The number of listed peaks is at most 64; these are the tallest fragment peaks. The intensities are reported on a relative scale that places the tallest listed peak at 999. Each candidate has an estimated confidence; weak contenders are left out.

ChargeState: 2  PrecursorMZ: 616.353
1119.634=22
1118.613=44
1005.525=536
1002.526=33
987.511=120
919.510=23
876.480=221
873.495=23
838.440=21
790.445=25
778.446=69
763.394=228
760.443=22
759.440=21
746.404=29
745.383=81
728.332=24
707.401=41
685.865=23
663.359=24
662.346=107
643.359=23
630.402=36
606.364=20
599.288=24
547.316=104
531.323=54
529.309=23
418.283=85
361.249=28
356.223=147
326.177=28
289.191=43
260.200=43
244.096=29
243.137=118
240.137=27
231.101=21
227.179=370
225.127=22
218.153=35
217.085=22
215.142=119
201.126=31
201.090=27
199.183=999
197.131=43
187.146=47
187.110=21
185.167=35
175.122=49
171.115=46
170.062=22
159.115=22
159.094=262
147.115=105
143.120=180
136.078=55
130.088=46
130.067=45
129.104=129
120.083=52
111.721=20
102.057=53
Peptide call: LIELTDEGTLK
Assignment confidence: 0.99
Elemental formula: C54H94N12O20; Matched intensity: 69%; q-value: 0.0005; Precursor neutral mass: 1230.691 Da
Peak labels:
- 147.115: y1
- 260.200: y2
- 361.249: y3
- 547.316: y5
- 662.346: y6
- 763.394: y7
- 876.480: y8
- 1005.525: y9
- 1118.613: y10
- 227.179: b2
- 356.223: b3
- 129.104: y1-H2O
- 130.088: y1-NH3
- 529.309: y5-H2O
- 745.383: y7-H2O
- 987.511: y9-H2O
- 199.183: a2
- 187.146: internal-LT-CO
- 197.131: internal-LT-H2O
- 215.142: internal-LT
- 217.085: internal-TD
- 225.127: internal-IE-H2O
- 243.137: internal-IE
- 102.057: immonium E
Looks chimeric with: GLWTEEKENEVIEAAK/3 at m/z 615.99, with b2 171.115, y2 218.153, y3 289.191, y5 531.323, y7 759.440, y9 1002.526

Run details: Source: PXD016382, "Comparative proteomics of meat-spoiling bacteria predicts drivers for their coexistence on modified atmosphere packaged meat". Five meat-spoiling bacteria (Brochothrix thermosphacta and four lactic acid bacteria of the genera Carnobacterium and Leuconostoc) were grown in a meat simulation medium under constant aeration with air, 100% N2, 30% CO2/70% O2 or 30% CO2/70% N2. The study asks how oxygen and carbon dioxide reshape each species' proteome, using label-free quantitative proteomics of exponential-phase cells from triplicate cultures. The sample: material: bacterial cells; medium: meat simulation medium; time: exponential growth phase. Proteolytic enzyme: trypsin. Tandem mass spectra were obtained on Q Exactive HF-X by means of HCD fragmentation.